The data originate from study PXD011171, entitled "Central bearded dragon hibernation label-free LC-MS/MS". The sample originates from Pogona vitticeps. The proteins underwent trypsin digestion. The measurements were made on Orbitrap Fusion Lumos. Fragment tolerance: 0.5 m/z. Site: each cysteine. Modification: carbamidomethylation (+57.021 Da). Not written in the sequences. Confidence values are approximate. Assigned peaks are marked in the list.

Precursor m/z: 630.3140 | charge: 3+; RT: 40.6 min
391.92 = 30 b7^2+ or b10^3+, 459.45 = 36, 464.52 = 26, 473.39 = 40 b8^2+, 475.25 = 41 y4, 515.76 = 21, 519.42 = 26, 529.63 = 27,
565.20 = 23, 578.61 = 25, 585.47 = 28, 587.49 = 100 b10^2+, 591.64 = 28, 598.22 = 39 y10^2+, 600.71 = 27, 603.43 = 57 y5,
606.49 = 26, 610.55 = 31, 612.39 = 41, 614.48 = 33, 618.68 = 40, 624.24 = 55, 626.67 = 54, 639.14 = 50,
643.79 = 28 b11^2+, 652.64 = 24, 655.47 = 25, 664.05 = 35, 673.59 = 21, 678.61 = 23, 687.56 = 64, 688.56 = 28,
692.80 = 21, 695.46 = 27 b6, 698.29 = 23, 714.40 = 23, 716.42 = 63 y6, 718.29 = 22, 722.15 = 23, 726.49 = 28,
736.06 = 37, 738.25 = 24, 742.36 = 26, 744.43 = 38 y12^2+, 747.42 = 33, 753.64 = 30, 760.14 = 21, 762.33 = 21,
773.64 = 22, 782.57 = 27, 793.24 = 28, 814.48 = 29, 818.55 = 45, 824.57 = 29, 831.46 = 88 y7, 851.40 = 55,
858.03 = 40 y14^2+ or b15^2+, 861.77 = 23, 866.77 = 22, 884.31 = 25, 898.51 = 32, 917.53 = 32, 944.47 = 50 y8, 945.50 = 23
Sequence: SSQVRHSYIDLQGNER 99%
Molecular formula: C78H125N27O28
Calculated mass: 1887.9187 Da
Cleavages seen: 7 of 15
Protein match: Protein FAM171A2 isoform X1 (FAM171A2, A0A6J0U2Y1)
Residues: 698-713
Organism: Pogona vitticeps